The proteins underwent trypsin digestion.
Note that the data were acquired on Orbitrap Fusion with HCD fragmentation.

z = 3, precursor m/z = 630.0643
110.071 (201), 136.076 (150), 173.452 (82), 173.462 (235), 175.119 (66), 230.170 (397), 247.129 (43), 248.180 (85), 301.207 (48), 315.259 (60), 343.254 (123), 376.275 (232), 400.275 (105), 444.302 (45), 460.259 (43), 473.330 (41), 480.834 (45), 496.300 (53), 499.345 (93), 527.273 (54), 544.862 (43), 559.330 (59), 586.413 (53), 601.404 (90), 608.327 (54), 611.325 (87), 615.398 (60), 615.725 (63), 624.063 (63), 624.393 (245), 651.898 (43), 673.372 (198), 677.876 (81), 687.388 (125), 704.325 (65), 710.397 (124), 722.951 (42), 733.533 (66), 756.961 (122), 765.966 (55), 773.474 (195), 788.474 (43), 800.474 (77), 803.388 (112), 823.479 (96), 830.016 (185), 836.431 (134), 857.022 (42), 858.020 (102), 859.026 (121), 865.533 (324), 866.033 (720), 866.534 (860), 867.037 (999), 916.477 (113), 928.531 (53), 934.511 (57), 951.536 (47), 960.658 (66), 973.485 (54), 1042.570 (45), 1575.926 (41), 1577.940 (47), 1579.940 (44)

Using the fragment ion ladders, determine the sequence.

The precursor sits at m/z 630.0643 with charge 3+, so the neutral mass is 1887.171 Da.

y series, C-terminal residue first, counted from water plus a proton (19.018):
y1 376.275: +357.257 = K(+229.16)
y2 733.533: +357.258 = K(+229.16)
y4 960.658: +227.125 = a gap that may be A + R, or L/I + N, or Q + V (this step gives no order)
What is left from the last y ion to MH+: 927.52 = an unresolved gap

Beginning at a proton (1.007), read the b ions from the N-terminus:
b1 343.254: +342.247 = L/I with the terminal +229.16
b2 444.302: +101.048 = T
b4 687.388: +243.086 = a gap that may be D + Q, or E + N, or G + W (this step gives no order)
b5 800.474: +113.086 = L/I
b6 928.531: +128.057 = Q
b7 1042.570: +114.039 = N
Final b -> MH+ less water: 827.60 = an unresolved gap

From b 1042.570, y 733.533 and the neutral mass: 113.08 = L/I

Reading, N- to C-terminus: [TMT6plex]-LT<243.086>LQNLK[TMT6plex]K[TMT6plex] (unresolved stretches are given as masses). I and L are not distinguished.

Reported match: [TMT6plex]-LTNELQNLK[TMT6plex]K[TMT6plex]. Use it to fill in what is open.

243.086 Da is NE, whose residues add up to 243.086.
Total: 1887.176 Da calculated, 1887.171 Da from the precursor.

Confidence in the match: near certain
Peak identities: 376.275 [y1] | 733.533 [y2] | 960.658 [y4] | 480.834 [y4(2+)] | 544.862 [y5(2+)] | 601.404 [y6(2+)] | 722.951 [y8(2+)] | 773.474 [y9(2+)] | 343.254 [b1] | 444.302 [b2] | 687.388 [b4] | 800.474 [b5] | 928.531 [b6] | 1042.570 [b7] | 756.961 [b9(2+)] | 315.259 [a1] | 624.063 [precursor-H2O(3+)] | 624.393 [precursor-NH3(3+)] | 230.170 [cleaved tag]
Apparently also in the isolation window: [TMT6plex]-TEVNYTQLVDLHAR (3+, m/z 630.01): 175.119 [y1] | 460.259 [b2] | 496.300 [y4] | 559.330 [b3] | 611.325 [y5] | 673.372 [b4] | 710.397 [y6] | 823.479 [y7] | 836.431 [b5] | 951.536 [y8]